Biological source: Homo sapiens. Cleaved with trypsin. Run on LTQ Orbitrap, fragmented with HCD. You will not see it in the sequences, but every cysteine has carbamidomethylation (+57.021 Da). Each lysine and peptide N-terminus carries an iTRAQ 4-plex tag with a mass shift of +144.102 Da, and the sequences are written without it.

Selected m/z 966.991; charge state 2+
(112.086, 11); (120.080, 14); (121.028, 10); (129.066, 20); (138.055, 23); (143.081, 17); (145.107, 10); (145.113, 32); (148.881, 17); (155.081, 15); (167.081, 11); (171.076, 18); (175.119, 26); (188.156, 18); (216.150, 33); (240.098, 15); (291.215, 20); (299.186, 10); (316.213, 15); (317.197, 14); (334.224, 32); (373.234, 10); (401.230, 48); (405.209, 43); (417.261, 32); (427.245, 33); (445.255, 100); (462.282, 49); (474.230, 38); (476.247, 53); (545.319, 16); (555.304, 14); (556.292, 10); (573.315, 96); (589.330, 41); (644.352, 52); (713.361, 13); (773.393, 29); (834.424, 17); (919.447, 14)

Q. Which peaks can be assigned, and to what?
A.
m/z 175.119: y1
m/z 405.209: y3
m/z 476.247: y4
m/z 589.330: y5
m/z 919.447: y8
m/z 216.150: b1
m/z 317.197: b2
m/z 445.255: b3
m/z 573.315: b4
m/z 644.352: b5
m/z 773.393: b6
m/z 299.186: b2-H2O
m/z 427.245: b3-H2O
m/z 555.304: b4-H2O
m/z 556.292: b4-NH3
m/z 417.261: a3
m/z 545.319: a4
m/z 112.086: imm. R-NH3

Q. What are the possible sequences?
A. ATQQAEQLSNELATER
Conf.: 99%
Lower-ranked matches: none in contention

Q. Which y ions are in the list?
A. y1, y3, y4, y5 and y8.

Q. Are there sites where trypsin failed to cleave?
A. None present.

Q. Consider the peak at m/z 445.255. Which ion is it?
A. It is b3 at m/z 445.255: the first 3 residues (ATQ), charge 1+.

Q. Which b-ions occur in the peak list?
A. b1, b2, b3, b4, b5 and b6.